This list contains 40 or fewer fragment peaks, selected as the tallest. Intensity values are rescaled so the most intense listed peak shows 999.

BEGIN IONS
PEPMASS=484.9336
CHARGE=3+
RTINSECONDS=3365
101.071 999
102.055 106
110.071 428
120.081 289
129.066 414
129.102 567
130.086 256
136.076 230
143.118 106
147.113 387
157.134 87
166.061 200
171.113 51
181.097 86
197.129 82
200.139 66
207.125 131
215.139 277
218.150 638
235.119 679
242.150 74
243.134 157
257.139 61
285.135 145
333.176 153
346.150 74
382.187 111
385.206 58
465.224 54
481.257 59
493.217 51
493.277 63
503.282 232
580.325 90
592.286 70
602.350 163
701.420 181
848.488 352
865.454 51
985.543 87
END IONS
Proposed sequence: GALEPHFVVGIDAK [almost certain]
Modifications: none; Formula: C67H105N17O19; Backbone bonds with an ion: 10 of 13; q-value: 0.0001; Taxon: Helicobacter pylori; Neutral mass: 1451.779 Da; Order taken from the database: G1-A2, E4-P5, G10-I11
Annotated peaks:
101.071: a2
102.055: immonium E
110.071: immonium H
120.081: immonium F
129.066: b2
129.102: y1-H2O
130.086: y1-NH3
143.118: int GI-CO
147.113: y1
171.113: int GI
200.139: y2-H2O
207.125: int PH-CO
215.139: int LE-CO
218.150: y2
235.119: int PH
242.150: b3
243.134: int LE
257.139: int HF-CO
285.135: int HF
333.176: y3
382.187: int PHF
385.206: int VGID
481.257: int PHFV
493.277: y9^2
503.282: y5
580.325: int PHFVV
602.350: y6
701.420: y7
848.488: y8
985.543: y9

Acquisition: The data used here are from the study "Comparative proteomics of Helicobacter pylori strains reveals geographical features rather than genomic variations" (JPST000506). Recorded for this sample: organism: Helicobacter pylori. Proteins were cut into peptides with trypsin.